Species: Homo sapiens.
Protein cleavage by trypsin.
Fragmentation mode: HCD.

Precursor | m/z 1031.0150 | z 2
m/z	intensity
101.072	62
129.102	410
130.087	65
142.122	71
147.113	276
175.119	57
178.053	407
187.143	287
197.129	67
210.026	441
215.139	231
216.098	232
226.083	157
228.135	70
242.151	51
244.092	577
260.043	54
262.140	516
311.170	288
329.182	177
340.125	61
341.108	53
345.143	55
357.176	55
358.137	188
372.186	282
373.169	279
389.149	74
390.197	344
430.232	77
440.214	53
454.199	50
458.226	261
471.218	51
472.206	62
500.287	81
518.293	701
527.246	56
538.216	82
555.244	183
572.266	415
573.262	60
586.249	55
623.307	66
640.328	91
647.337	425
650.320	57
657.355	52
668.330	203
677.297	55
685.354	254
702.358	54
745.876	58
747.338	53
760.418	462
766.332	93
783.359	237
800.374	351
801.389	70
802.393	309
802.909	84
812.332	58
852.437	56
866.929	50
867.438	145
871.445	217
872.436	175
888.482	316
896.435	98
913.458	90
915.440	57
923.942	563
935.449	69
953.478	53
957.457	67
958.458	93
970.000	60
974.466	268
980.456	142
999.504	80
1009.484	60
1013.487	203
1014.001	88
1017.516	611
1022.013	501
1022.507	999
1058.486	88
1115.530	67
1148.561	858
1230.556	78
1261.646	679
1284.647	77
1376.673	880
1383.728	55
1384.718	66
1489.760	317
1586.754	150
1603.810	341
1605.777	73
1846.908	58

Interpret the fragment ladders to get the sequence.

Given a precursor m/z of 1031.0150 and a charge of 2+, the neutral mass equals 2060.015 Da.

The y-ion series, read from the C-terminus, with a start of 19.018 (water plus a proton):
y1 147.113: +128.095 = K
y2 262.140: +115.027 = D
y3 390.197: +128.057 = Q
y4 518.293: +128.096 = K
y5 647.337: +129.044 = E
y6 760.418: +113.081 = L/I
y7 888.482: +128.064 = Q
y8 1017.516: +129.034 = E
y9 1148.561: +131.045 = M
y10 1261.646: +113.085 = L/I
y11 1376.673: +115.027 = D
y12 1489.760: +113.087 = L/I
y13 1603.810: +114.050 = N
y15 1846.908: +243.098 = possibly D + Q, or E + N, or G + W
Step from the last y ion to MH+: 214.11 = possibly D + V, or L/I + T

b-ion series, N-terminus onward, starting at 1.007 (a proton):
b2 215.139: +214.132 = possibly L/I + T
b3 329.182: +114.043 = N
b4 458.226: +129.044 = E
b5 572.266: +114.040 = N
b6 685.354: +113.088 = L/I
b7 800.374: +115.020 = D
b8 913.458: +113.084 = L/I

What the steps support is [gap 214.132]NENLDLMEQLEKQDK; they leave the rest open. L stands for leucine or isoleucine, which have the same mass.

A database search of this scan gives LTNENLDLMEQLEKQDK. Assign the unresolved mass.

Gap 214.132 -> LT (214.132)
Calculated mass 2060.010 Da; observed 2060.015 Da.

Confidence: 0.99
Identified fragments:
p-NH3^2	1022.51
y11	1376.67
y9	1148.56
y4	518.29
y10	1261.65
y8	1017.52
internal NE	244.09
y15^2	923.94
y2	262.14
p-H2O^2	1022.01
y6	760.42
y5	647.34
b5	572.27
y1-H2O	129.10
b7	800.37
y3	390.20
y13	1603.81
y12	1489.76
y7	888.48
y13^2	802.39
b3-H2O	311.17
a2	187.14
y3-H2O	372.19
y3-NH3	373.17
y1	147.11
y16^2	974.47
b4	458.23
b6	685.35
b7-NH3	783.36
internal TN	216.10
b2	215.14
y7-NH3	871.45
b6-NH3	668.33
internal NEN	358.14
b5-NH3	555.24
b3	329.18
internal NE-H2O	226.08
y13-NH3	1586.75
b8-NH3	896.44
b8	913.46
y4-H2O	500.29
y8-H2O	999.50
a4	430.23
internal MEQ	389.15
internal NL	228.14
b2-H2O	197.13
y1-NH3	130.09
immonium Q	101.07
internal ENLD	472.21
internal NEN-H2O	340.13
y15	1846.91
y15-NH3^2	915.44
internal TNE	345.14
internal ENL	357.18
b4-H2O	440.21
a6	657.36
internal NENL	471.22
internal QL	242.15
y14^2	866.93